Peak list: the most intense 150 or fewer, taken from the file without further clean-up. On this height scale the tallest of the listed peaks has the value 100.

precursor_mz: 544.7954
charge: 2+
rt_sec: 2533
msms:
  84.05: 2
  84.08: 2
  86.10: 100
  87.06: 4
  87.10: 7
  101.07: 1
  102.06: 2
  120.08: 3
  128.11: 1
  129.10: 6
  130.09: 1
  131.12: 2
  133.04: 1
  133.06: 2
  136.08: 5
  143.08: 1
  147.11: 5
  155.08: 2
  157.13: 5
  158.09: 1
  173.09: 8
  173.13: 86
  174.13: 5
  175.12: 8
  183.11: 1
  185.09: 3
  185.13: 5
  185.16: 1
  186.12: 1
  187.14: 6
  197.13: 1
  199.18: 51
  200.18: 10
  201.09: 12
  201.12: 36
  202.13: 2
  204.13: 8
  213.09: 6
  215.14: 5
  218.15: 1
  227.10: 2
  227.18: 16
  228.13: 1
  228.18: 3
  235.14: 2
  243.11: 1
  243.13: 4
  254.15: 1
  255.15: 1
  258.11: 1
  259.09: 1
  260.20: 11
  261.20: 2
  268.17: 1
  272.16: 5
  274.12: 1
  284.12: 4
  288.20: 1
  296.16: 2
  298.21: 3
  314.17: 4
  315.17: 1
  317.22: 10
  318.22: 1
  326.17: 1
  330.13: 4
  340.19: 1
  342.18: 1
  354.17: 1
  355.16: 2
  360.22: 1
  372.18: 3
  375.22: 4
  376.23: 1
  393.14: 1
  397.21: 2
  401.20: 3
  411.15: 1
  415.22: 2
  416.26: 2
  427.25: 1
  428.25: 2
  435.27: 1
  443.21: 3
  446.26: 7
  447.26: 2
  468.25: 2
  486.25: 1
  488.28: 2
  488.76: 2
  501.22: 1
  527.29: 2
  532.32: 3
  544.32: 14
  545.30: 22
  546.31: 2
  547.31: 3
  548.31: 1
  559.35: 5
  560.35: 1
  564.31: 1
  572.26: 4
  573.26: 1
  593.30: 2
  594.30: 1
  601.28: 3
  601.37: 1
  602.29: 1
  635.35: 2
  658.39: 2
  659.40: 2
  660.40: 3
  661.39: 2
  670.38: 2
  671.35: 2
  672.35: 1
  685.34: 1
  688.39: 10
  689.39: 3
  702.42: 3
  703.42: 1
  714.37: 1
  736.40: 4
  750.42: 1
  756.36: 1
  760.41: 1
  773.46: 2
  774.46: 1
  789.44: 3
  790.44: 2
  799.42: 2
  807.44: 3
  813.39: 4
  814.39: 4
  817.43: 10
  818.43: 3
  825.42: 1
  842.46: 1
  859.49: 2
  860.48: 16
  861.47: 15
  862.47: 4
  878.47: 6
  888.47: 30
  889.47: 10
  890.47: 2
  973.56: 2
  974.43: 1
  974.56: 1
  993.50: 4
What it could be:
#1 SLAEELELGK (0.99)
Mods: none
Error: +0.1 ppm
Matched intensity: 54%
From protein: Precorrin methylase (cbiH, P72862)
Location: 48-57
Measured neutral mass: 1087.576 Da
Fragment assignments:
147.11  y1
204.13  y2
317.22  y3
446.26  y4
559.35  y5
688.39  y6
817.43  y7
888.47  y8
201.12  b2
272.16  b3
401.20  b4
129.10  y1-18
130.09  y1-17
186.12  y2-18
428.25  y4-18
670.38  y6-18
799.42  y7-18
183.11  b2-18
254.15  b3-18
173.13  a2
157.13  int(LA-28)
173.09  int(AE-28)
185.13  int(LA)
201.09  int(AE)
215.14  int(EL-28)
243.13  int(EL)
259.09  int(EE)
330.13  int(AEE)
354.17  int(EEL-18)
372.18  int(EEL)
443.21  int(LAEE)
501.22  int(EELE)
84.05  imm. E-18
84.08  imm. K-17
86.10  imm. L/I
102.06  imm. E
87.10  imm. L/I M+1
174.13  a2 M+1
202.13  b2 M+1
318.22  y3 M+1
447.26  y4 M+1
560.35  y5 M+1
689.39  y6 M+1
818.43  y7 M+1
889.47  y8 M+1
890.47  y8 M+2

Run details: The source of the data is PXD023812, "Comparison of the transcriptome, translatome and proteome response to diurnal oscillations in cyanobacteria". Taxon: Synechocystis sp. PCC 6803 substr. GT-I. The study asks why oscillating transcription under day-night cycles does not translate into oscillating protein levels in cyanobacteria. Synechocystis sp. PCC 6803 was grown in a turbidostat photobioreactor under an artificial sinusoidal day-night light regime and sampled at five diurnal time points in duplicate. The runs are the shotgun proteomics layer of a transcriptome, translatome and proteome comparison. Sample conditions: strain: PCC 6803 substrain GT-I; material: cells; medium: BG-11; setting: turbidostat photobioreactor, artificial day-night light regime, 7% CO2. Cleavage enzyme: trypsin. Precursors were fragmented using HCD; instrument: Q Exactive HF.